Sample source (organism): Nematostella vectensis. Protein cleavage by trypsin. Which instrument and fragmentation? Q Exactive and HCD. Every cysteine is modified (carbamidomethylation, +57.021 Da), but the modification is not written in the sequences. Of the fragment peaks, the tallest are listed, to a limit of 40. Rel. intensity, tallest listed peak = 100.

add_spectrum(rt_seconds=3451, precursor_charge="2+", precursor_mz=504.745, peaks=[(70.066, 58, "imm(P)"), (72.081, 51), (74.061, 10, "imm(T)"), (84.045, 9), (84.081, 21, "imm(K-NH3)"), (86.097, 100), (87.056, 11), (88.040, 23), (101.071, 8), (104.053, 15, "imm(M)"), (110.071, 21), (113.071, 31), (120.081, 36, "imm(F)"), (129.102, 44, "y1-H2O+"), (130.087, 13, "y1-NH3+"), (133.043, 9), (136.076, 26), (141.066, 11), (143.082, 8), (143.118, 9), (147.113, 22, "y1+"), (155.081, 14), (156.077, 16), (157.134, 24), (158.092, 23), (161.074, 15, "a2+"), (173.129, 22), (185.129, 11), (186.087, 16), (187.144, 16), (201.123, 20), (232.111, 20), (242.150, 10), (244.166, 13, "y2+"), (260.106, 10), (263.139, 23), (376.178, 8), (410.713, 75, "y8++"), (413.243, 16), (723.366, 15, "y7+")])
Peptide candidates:
#1 GMPGFSTSPK [0.90]
Modified residues: none | Elemental formula: C44H69N11O14S | Calculated mass: 1007.4746 Da | Intensity explained: 38% | Bond coverage: 4 of 9 | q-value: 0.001 | Source protein: Isovaleryl-CoA dehydrogenase, mitochondrial (NEMVEDRAFT_v1g194219, A7SWC2) | Residues: 229-238 | Protein's organism: Nematostella vectensis | Neutral mass: 1007.475 Da